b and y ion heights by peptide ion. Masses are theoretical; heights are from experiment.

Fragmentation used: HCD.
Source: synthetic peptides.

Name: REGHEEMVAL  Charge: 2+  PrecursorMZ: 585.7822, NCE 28
132.102 8 y1
203.139 15 y2
302.207 3 y3
369.662 59 b6^2
435.182 100 b7^2
480.231 4 b4
484.716 47 b8^2
520.235 30 b9^2
609.274 3 b5
738.317 10 b6
869.357 23 b7
968.425 18 b8
1039.463 4 b9

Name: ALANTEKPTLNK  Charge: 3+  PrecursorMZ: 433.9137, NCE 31
131.081 2 y2^2
147.113 27 y1
185.128 33 b2
261.156 16 y2
374.240 4 y3
465.766 17 y8^2
522.788 30 y9^2
558.306 100 y10^2
572.340 35 y5
614.848 22 y11^2
700.435 11 y6
829.478 10 y7
930.525 12 y8

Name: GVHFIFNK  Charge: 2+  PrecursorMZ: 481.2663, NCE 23
147.113 7 y1
157.097 3 b2
261.156 6 y2
261.158 6 y4^2
294.156 22 b3
403.221 100 y6^2
408.224 8 y3
441.224 9 b4
452.756 3 y7^2
521.308 8 y4
554.309 9 b5
668.377 29 y5
701.377 7 b6
805.436 10 y6
815.420 6 b7

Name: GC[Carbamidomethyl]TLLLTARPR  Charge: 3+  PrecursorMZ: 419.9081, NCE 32
175.119 36 y1
218.059 16 b2
250.159 3 y4^2
272.172 11 y2
300.682 9 y5^2
319.107 3 b3
357.224 31 y6^2
413.767 86 y7^2
470.309 63 y8^2
499.310 13 y4
520.832 100 y9^2
600.358 17 y5
600.848 2 y10^2
713.442 23 y6
826.526 8 y7